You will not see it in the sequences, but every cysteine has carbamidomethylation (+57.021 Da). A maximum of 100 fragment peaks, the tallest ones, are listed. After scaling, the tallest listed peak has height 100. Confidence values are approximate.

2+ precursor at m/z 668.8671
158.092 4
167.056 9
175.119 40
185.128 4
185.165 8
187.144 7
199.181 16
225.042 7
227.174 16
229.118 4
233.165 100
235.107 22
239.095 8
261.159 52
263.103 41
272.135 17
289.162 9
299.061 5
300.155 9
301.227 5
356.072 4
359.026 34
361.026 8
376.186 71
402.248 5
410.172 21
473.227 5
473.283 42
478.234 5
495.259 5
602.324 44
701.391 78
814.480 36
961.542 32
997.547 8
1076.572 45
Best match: LFDFLVEAINR
How sure: high
Other candidates: -
Mods: none | Formula: C63H97N15O17 | Explained intensity: 82% | Neutral mass: 1335.720 Da | Order not shown by the fragments: L1-F2
Peak labels: 158.092 (y1-NH3) | 175.119 (y1) | 185.128 (int(AI)) | 229.118 (int(VE)) | 233.165 (a2) | 235.107 (int(FD-CO)) | 261.159 (b2) | 263.103 (int(FD)) | 272.135 (y2-NH3) | 289.162 (y2) | 300.155 (int(VEA)) | 376.186 (b3) | 402.248 (y3) | 410.172 (int(FDF)) | 473.283 (y4) | 602.324 (y5) | 701.391 (y6) | 814.480 (y7) | 961.542 (y8) | 1076.572 (y9)

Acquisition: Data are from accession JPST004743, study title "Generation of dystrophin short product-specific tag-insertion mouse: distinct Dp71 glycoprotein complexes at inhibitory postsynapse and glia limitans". Sample organism: Mus musculus. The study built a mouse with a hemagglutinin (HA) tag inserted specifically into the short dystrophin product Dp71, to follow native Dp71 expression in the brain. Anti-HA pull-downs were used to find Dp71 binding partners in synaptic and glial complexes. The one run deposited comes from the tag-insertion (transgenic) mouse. The digesting enzyme was trypsin. Mass spectrometer Q Exactive, fragmentation HCD.